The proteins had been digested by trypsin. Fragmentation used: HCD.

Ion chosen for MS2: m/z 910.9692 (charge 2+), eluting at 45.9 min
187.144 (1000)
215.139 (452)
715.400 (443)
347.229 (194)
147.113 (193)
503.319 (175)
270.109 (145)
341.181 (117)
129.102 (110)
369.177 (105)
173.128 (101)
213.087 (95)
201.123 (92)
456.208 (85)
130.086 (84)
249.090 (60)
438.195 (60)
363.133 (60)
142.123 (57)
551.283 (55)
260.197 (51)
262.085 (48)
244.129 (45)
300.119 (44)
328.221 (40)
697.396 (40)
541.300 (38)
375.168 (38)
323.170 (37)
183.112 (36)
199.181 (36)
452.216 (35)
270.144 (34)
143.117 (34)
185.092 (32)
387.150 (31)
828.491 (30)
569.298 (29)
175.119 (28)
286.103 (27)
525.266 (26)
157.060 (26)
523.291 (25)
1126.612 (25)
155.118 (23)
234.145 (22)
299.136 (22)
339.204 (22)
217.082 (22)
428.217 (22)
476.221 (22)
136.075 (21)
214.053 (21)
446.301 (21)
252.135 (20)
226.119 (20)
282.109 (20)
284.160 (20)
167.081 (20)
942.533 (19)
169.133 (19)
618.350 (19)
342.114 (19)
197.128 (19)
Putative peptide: TILSSETM[Oxidation]NIPDGVSIK (prob. 99%)
PTMs: oxidation on M8
Bonds covered: 11 of 16
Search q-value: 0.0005
Measured neutral mass: 1819.924 Da
Order taken from the database: T1-I2, S4-M8
Fragment assignments: 129.102 (y(1)-18), 130.086 (y(1)-17), 147.113 (y(1)), 173.128 (internal LS-28), 183.112 (internal LS-18), 185.092 (internal PD-28), 187.144 (a(2)), 197.128 (b(2)-18), 201.123 (internal LS), 213.087 (internal PD), 215.139 (b(2)), 217.082 (internal SE), 226.119 (internal GVS-18), 244.129 (internal GVS), 249.090 (internal TM[Oxidation]), 260.197 (y(2)), 262.085 (internal M[Oxidation]N), 270.109 (internal PDG), 328.221 (b(3)), 347.229 (y(3)), 363.133 (internal TM[Oxidation]N), 369.177 (internal PDGV), 375.168 (internal M[Oxidation]NI), 446.301 (y(4)), 456.208 (internal PDGVS), 503.319 (y(5)), 618.350 (y(6)), 697.396 (y(7)-18), 715.400 (y(7)), 828.491 (y(8)), 942.533 (y(9)), 1126.612 (y(11)-64)